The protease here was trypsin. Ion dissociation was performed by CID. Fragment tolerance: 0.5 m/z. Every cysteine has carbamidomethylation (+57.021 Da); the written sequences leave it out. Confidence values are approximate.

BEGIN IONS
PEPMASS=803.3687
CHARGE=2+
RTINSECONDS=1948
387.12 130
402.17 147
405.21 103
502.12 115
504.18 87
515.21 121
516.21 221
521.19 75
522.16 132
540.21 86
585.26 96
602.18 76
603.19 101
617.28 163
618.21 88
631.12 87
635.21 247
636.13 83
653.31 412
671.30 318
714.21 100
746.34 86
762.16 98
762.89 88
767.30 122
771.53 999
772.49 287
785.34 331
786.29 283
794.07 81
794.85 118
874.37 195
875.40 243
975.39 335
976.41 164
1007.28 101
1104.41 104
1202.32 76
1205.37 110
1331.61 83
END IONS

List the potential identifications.
[Gln->pyro-Glu]-QKM[Oxidation]DETGAELVEEK - 99%

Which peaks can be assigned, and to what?
975.39: y9
874.37: y8
976.41: y9 13C
617.28: y5
387.12: b3
502.12: b4
1104.41: y10
405.21: y3
603.19: a5
714.21: b6-H2O
504.18: y4
631.12: b5
746.34: y6
602.18: y11-NH3^2+
1202.32: y11-NH3

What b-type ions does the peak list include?
b3, b4 and b5.